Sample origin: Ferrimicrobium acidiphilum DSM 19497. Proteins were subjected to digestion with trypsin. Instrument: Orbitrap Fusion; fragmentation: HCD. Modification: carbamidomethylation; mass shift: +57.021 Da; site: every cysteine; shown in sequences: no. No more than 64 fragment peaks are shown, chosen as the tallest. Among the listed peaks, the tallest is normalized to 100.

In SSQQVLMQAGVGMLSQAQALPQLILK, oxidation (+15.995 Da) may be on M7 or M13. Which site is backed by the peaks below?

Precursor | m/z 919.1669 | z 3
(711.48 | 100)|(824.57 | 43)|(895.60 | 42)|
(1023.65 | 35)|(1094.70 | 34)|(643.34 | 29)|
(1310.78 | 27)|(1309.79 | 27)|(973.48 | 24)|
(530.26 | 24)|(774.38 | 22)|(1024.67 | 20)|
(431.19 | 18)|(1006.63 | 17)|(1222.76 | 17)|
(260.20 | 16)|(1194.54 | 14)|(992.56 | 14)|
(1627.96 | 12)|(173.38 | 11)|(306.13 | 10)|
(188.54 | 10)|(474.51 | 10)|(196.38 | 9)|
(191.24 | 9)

Take b7 at 774.38 and b9 at 973.48: this evidence fits M13 and not M7. M13 is the modified position, so the peptide reads SSQQVLMQAGVGM(+15.99)LSQAQALPQLILK.

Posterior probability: 0.99
Fragment annotation:
mz,ion
260.20,y2 +LK
711.48,y6
824.57,y7 +L
895.60,y8 +A
1023.65,y9 +Q
1094.70,y10 +A
1222.76,y11 +Q
1309.79,y12 +S
431.19,b4
530.26,b5 +V
643.34,b6 +L
774.38,b7 +M
973.48,b9 +QA
1006.63,y9-NH3